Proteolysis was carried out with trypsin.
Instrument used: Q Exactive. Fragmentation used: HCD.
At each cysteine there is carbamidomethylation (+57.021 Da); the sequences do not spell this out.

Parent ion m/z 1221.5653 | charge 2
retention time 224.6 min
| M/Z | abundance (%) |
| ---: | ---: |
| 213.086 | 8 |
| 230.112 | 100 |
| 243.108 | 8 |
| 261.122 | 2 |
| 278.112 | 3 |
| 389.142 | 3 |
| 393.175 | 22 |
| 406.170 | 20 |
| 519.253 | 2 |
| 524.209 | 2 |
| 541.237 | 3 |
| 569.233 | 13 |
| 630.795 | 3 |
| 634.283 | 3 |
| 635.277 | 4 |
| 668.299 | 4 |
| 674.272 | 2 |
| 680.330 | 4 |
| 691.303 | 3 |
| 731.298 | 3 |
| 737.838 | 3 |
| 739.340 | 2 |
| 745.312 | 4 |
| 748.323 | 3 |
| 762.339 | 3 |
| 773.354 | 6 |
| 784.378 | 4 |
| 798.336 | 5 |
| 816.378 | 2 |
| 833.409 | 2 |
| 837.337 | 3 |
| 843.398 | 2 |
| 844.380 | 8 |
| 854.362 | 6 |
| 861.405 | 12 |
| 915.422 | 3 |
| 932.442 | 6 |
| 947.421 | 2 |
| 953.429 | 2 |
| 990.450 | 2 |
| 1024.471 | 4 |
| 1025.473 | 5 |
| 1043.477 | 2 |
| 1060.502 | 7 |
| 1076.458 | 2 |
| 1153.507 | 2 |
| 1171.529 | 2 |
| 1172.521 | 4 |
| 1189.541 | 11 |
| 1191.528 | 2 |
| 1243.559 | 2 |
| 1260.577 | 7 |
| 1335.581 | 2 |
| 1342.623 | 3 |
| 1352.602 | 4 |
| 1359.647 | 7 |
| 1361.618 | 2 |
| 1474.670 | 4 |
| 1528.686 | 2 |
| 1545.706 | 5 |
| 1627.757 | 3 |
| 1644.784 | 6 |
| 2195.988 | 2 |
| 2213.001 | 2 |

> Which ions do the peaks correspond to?
230.112 -> y2, 393.175 -> y3, 635.277 -> y5, 798.336 -> y6, 519.253 -> b5, 634.283 -> b6, 762.339 -> b7, 861.405 -> b8, 932.442 -> b9, 1060.502 -> b10, 1189.541 -> b11, 1260.577 -> b12, 1359.647 -> b13, 1474.670 -> b14, 1545.706 -> b15, 1644.784 -> b16, 2213.001 -> b20, 213.086 -> y2-NH3, 745.312 -> b7-NH3, 843.398 -> b8-H2O, 844.380 -> b8-NH3, 915.422 -> b9-NH3, 1043.477 -> b10-NH3, 1171.529 -> b11-H2O, 1172.521 -> b11-NH3, 1243.559 -> b12-NH3, 1342.623 -> b13-NH3, 1528.686 -> b15-NH3, 1627.757 -> b16-NH3, 2195.988 -> b20-NH3, 833.409 -> a8, 243.108 -> int. NQ, 261.122 -> int. YP, 278.112 -> int. NY, 406.170 -> int. YNQ, 569.233 -> int. YNQY

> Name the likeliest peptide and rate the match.
LAGNYDQVAQEAVDAVYNQYPN
Estimated probability: 99%
Close rivals: none

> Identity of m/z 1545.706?
Assignment for m/z 1545.706: b15, i.e. the first 15 residues (LAGNYDQVAQEAVDA), charge 1+.

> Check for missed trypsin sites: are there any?
None present.

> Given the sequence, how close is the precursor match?
Error in ppm: +1.0 (calculated m/z 1221.5640).

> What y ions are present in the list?
y2, y3, y5 and y6.